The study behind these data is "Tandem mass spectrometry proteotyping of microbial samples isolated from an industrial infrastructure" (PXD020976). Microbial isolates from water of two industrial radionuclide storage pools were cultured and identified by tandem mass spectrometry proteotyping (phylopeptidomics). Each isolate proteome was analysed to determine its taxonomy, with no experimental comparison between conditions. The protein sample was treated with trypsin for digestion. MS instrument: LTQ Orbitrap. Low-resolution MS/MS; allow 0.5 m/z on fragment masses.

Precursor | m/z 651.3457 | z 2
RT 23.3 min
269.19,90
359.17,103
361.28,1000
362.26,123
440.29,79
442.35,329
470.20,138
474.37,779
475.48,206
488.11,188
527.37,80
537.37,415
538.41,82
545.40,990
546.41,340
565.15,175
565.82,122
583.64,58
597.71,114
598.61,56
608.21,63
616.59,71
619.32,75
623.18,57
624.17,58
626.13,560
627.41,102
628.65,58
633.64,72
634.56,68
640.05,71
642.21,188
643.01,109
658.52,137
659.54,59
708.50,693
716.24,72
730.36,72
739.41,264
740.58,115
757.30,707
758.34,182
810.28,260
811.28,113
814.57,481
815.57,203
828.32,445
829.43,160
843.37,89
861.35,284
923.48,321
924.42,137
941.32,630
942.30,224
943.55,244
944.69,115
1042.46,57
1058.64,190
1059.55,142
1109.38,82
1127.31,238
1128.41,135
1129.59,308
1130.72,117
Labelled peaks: 361.28 (y2 +WR) | 474.37 (y3 +L) | 545.40 (y4 +A) | 658.52 (y5 +L) | 814.57 (y7 +GV) | 943.55 (y8 +E) | 1058.64 (y9 +D) | 1129.59 (y10 +A) | 359.17 (b4) | 488.11 (b5 +E) | 828.32 (b9) | 941.32 (b10 +L) | 470.20 (b5-H2O) | 739.41 (b8-H2O) | 810.28 (b9-H2O) | 923.48 (b10-H2O) | 757.30 (y6 or b8) | 642.21 (precursor-H2O++) | 362.26 (y2 13C) | 475.48 (y3 13C) | 546.41 (y4 13C) | 659.54 (y5 13C) | 740.58 (b8-H2O 13C) | 811.28 (b9-H2O 13C) | 815.57 (y7 13C) | 829.43 (b9 13C) | 924.42 (b10-H2O 13C) | 942.30 (b10 13C) | 944.69 (y8 13C) | 1059.55 (y9 13C) | 1130.72 (y10 13C)
Peptide call: TAADEGVLALWR
Conf.: 99%
Elemental formula: C58H92N16O18
Calculated mass: 1300.6776 Da
Bond coverage: 8 of 11
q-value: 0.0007
From protein: ADP/ATP translocase (LEL_09611, A0A168C705)
Position in protein: 68-79
Order not fixed by the main ion series: T1-A2, G6-V7, W11-R12